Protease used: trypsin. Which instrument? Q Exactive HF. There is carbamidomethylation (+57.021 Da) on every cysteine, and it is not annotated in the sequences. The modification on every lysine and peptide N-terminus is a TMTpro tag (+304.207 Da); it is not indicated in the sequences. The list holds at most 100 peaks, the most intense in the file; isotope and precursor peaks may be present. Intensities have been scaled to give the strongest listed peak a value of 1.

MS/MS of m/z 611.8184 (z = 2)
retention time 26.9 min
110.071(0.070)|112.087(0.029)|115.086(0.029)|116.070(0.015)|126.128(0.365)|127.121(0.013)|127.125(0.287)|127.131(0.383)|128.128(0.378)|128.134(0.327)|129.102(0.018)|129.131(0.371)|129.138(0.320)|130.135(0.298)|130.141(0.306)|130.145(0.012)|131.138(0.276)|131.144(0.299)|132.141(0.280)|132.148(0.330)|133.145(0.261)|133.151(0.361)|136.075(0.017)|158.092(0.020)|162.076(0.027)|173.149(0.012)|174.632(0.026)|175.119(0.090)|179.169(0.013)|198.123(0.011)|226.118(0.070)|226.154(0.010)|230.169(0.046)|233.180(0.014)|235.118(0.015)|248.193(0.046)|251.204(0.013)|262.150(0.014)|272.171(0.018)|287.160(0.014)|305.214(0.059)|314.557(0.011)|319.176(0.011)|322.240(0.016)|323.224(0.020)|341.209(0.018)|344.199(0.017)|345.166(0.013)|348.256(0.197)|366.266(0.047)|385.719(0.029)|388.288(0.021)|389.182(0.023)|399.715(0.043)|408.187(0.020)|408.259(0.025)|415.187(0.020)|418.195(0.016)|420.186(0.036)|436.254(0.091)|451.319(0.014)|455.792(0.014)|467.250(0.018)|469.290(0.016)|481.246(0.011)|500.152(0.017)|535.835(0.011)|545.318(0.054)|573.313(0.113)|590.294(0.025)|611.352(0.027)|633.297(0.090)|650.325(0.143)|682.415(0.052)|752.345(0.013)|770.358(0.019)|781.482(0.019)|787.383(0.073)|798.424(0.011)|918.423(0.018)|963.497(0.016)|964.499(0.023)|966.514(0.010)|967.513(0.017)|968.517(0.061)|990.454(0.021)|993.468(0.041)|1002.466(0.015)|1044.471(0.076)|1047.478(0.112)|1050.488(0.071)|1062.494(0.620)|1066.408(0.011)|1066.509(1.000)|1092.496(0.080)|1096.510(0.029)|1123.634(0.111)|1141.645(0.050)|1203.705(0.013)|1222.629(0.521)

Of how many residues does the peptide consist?
Its length is 7 residues.

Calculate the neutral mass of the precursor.
M = (m/z − 1.00728) × 2 = 1221.622 Da.

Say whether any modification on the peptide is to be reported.
No, nothing to report.

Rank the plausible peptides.
  MHPQYSR (0.98)

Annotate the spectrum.
175.119	y1
262.150	y2
650.325	y5
787.383	y6
436.254	b1
573.313	b2
798.424	b4
399.715	b4 2+
481.246	b5 2+
158.092	y1-NH3
408.187	y3-NH3
633.297	y5-NH3
770.358	y6-NH3
408.259	a1
545.318	a2
1222.629	parent
110.071	immonium H
112.087	immonium R-NH3
136.075	immonium Y
305.214	whole tag
126.128	reporter ion
127.121	reporter ion
127.125	reporter ion
127.131	reporter ion
128.128	reporter ion
128.134	reporter ion
129.131	reporter ion
129.138	reporter ion
130.135	reporter ion
130.141	reporter ion
130.145	reporter ion
131.138	reporter ion
131.144	reporter ion
132.141	reporter ion
132.148	reporter ion
133.145	reporter ion
133.151	reporter ion

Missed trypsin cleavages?
Missed cleavages: none.

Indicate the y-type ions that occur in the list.
y1, y2, y5 and y6.

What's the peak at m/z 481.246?
The peak at m/z 481.246 comes from b5 2+, that is, the first 5 residues (MHPQY), charge 2+.

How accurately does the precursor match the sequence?
That is an error of -2.2 ppm, since the calculated m/z is 611.8197.